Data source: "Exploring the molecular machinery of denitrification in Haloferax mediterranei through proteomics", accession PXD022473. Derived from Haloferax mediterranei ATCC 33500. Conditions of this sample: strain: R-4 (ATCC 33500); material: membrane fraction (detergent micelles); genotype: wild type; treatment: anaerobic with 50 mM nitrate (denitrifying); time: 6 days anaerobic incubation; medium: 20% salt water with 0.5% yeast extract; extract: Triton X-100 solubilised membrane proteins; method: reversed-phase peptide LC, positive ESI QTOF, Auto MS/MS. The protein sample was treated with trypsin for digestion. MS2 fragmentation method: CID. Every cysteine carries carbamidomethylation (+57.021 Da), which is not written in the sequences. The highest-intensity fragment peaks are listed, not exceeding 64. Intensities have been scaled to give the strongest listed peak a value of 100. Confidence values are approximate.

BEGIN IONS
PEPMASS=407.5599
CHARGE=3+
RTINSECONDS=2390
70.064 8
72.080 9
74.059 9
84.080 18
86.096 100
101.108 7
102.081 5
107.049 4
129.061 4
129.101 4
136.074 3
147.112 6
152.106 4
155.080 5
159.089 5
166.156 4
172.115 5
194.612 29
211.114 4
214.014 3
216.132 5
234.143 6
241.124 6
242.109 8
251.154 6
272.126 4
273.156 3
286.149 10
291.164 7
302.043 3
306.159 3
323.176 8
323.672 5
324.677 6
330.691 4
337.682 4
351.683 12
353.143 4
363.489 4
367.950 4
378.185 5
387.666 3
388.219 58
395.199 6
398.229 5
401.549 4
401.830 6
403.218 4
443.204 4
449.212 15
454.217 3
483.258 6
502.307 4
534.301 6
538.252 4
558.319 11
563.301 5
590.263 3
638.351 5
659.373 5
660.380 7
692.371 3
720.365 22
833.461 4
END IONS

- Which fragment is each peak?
  - 147.112: y1
- 74.059: y1++
- 234.143: y2
- 291.164: y3
- 388.219: y4
- 194.612: y4++
- 251.154: y5++
- 558.319: y6
- 659.373: y7
- 286.149: b2
- 449.212: b3
- 720.365: b6
- 129.101: y1-H2O
- 216.132: y2-H2O
- 273.156: y3-H2O
- 351.683: b6-H2O++
- 692.371: a6
- 401.549: p-H2O+++
- 155.080: internal-PG
- 70.064: immonium P
- 84.080: immonium K-NH3
- 86.096: immonium L/I
- 101.108: immonium K
- 136.074: immonium Y

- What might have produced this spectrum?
  REYITGIPGSK
ID confidence: almost certain

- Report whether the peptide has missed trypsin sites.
  The sequence shows 1: after R1.

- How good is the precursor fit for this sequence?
  The expected m/z is 407.5593, making the error +1.5 ppm.